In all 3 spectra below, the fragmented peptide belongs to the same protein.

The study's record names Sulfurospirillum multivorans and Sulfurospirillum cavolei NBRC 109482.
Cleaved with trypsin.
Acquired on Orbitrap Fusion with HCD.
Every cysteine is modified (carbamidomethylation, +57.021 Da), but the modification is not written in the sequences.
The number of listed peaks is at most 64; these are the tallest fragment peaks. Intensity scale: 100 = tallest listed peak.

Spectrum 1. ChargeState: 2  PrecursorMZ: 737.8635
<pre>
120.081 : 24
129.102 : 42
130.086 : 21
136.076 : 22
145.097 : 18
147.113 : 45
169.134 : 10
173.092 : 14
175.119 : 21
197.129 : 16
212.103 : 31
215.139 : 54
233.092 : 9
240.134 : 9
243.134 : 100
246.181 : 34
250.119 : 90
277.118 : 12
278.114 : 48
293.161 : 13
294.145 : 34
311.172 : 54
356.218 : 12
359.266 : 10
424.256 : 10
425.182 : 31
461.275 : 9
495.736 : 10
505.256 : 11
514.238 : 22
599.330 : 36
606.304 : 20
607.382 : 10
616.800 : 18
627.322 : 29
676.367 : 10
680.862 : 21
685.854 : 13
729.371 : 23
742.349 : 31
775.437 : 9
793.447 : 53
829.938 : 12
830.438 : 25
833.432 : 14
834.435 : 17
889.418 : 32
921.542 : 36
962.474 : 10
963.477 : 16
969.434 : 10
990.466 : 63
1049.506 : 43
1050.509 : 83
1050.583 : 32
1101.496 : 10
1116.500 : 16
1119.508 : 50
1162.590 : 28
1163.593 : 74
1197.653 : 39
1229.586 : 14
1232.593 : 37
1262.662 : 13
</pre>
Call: IEIETFDLSHDR - almost certain
Annotation: 243.134 -> b2, 990.466 -> y8, 215.139 -> a2, 1119.508 -> y9, 1232.593 -> y10, 889.418 -> y7, 742.349 -> y6, 627.322 -> y5, 120.081 -> imm(F), 514.238 -> y4, 175.119 -> y1, 616.800 -> y10^2, 356.218 -> b3, 1101.496 -> y9-18, 495.736 -> y8^2
Probably co-isolated: NYFEKGETFLVK (2+, m/z 737.88): 147.113 -> y1, 246.181 -> y2, 278.114 -> b2, 359.266 -> y3, 425.182 -> b3, 607.382 -> y5, 793.447 -> y7, 921.542 -> y8, 969.434 -> b8, 1050.583 -> y9, 1116.500 -> b9, 1197.653 -> y10, 1229.586 -> b10

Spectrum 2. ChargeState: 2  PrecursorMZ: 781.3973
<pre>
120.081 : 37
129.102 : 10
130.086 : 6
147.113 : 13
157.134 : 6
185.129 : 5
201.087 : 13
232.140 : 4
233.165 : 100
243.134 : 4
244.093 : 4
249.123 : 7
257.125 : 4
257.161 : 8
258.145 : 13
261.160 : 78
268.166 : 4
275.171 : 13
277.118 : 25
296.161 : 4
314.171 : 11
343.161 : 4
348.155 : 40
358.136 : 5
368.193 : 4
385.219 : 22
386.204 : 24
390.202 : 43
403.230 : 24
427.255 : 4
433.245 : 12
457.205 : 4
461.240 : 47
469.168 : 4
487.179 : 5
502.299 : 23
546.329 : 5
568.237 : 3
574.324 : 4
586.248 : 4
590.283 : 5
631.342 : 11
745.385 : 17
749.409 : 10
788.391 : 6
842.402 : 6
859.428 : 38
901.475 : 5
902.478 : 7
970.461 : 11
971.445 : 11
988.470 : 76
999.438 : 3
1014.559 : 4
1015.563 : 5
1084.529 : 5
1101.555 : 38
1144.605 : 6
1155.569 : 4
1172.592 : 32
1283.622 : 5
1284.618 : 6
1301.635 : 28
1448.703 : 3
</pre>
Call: IFEAIENNEVQQK - almost certain
Annotation: 233.165 -> a2, 261.160 -> b2, 988.470 -> y8, 461.240 -> b4, 390.202 -> b3, 348.155 -> int(FEA), 859.428 -> y7, 1101.555 -> y9, 120.081 -> imm(F), 1172.592 -> y10, 1301.635 -> y11, 277.118 -> int(FE), 403.230 -> y3, 386.204 -> y3-17, 502.299 -> y4, 385.219 -> y3-18, 745.385 -> y6, 275.171 -> y2, 258.145 -> y2-17, 201.087 -> int(EA), 147.113 -> y1, 433.245 -> a4, 314.171 -> int(EAI), 971.445 -> y8-17, 970.461 -> y8-18, 631.342 -> y5, 129.102 -> y1-18, 257.161 -> y2-18, 249.123 -> int(FE-28), 842.402 -> y7-17, 130.086 -> y1-17, 1284.618 -> y11-17, 157.134 -> int(AI-28), 546.329 -> a5, 185.129 -> int(AI), 487.179 -> int(ENNE), 1084.529 -> y9-17, 1283.622 -> y11-18, 358.136 -> int(ENN), 1155.569 -> y10-17, 243.134 -> int(IE), 244.093 -> int(EN), 574.324 -> b5, 343.161 -> int(NEV), 296.161 -> int(EAI-18), 457.205 -> int(NNEV), 257.125 -> int(QQ), 1448.703 -> y12

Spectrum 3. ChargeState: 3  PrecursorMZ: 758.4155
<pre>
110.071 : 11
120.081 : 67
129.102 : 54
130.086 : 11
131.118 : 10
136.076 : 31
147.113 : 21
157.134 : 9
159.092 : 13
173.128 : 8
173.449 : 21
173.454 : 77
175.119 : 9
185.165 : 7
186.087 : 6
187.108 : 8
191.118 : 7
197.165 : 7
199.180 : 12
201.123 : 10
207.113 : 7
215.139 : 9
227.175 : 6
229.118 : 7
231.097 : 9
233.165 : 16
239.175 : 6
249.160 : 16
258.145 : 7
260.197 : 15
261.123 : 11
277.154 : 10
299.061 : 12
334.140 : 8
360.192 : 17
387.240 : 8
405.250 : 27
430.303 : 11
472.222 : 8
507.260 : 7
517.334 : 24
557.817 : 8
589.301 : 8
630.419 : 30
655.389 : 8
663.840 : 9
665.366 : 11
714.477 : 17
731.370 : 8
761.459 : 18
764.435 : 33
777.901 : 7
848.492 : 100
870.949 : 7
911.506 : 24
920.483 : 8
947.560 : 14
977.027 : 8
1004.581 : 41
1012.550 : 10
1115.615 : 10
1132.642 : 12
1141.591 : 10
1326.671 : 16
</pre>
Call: KYLPYVFTEQGVSMLSAVLK - almost certain
Annotation: 848.492 -> y8, 120.081 -> imm(F), 129.102 -> y1-18, 1004.581 -> y10, 764.435 -> b6, 136.076 -> imm(Y), 630.419 -> y6, 405.250 -> b3, 517.334 -> y5, 911.506 -> b7, 147.113 -> y1, 761.459 -> y7, 360.192 -> int(PYV), 1326.671 -> b11, 249.160 -> int(YL-28), 260.197 -> y2, 947.560 -> y9, 1132.642 -> y11, 665.366 -> b5, 130.086 -> y1-17, 261.123 -> int(PY), 430.303 -> y4, 201.123 -> int(LS), 1141.591 -> b9, 1115.615 -> y11-17, 1012.550 -> b8, 277.154 -> int(YL), 663.840 -> b11^2, 231.097 -> int(TE), 173.128 -> int(LS-28), 557.817 -> y11-18^2, 387.240 -> b3-18, 187.108 -> int(VS), 258.145 -> int(SAV), 507.260 -> int(PYVF), 186.087 -> int(QG)

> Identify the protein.
KilA-N DNA-binding domain-containing protein (SMUL_2561, A0AA86AQ37, Sulfurospirillum multivorans).

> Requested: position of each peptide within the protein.
KYLPYVFTEQGVSMLSAVLK (86-105), IFEAIENNEVQQK (154-166), IEIETFDLSHDR (242-253).

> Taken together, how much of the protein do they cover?
Out of 294 residues, 45; that is 15%.